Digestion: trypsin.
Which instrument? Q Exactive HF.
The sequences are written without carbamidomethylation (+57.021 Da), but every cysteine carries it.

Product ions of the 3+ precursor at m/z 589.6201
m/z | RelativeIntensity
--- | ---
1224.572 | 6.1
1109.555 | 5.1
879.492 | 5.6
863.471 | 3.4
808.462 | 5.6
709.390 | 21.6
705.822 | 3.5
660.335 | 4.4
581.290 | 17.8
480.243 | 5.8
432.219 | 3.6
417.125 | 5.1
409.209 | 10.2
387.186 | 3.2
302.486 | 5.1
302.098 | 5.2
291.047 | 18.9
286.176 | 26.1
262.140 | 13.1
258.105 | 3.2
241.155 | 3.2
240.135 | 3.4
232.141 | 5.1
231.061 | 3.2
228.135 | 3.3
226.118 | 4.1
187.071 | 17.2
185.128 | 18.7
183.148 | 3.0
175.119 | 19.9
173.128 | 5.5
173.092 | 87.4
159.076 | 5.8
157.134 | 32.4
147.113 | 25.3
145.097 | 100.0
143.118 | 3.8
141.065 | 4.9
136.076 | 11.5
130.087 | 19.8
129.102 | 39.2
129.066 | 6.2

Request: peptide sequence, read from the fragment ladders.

The 3+ precursor at m/z 589.6201 corresponds to a neutral mass of 1765.838 Da.

Start at 19.018 (water plus a proton) and follow the y series from the C-terminus:
y1 147.113: +128.095 = K
y2 262.140: +115.027 = D
y3 409.209: +147.069 = F
y4 480.243: +71.034 = A
y5 581.290: +101.047 = T
y6 709.390: +128.100 = K
y7 808.462: +99.072 = V
y8 879.492: +71.030 = A
y10 1109.555: +230.063 = maybe D + D
y11 1224.572: +115.017 = D
Gap between the last y ion and the whole peptide (MH+): 542.27 = a gap (residues unknown)

Beginning at a proton (1.007), read the b ions from the N-terminus:
b2 173.092: +172.085 = possibly A + T
b3 286.176: +113.084 = L/I

The complement of y 1224.572 lies 257.11 from b 286.176: possibly A + W, or E + Q

These singly charged ions give only part of the sequence: {172.085}L{257.11}D{230.063}AVKTAFDK. Read L as L or I.

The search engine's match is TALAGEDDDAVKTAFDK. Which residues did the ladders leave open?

172.085 Da is TA, whose residues add up to 172.085.
257.11 Da is AGE, whose residues add up to 257.101.
230.063 Da is DD, whose residues add up to 230.054.
Whole peptide: calculated 1765.837 Da, measured 1765.838.

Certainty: 0.98
Ions assigned:
mz,ion
129.07,int AG
129.10,y(1)-H2O
130.09,y(1)-NH3
145.10,a(2)
147.11,y(1)
157.13,int AL-CO
159.08,int GE-CO
173.09,b(2)
185.13,int AL
187.07,int GE
231.06,int DD
262.14,y(2)
286.18,b(3)
302.10,int GED
409.21,y(3)
417.13,int GEDD
480.24,y(4)
581.29,y(5)
705.82,y(13)(2+)
709.39,y(6)
808.46,y(7)
879.49,y(8)
1109.56,y(10)
1224.57,y(11)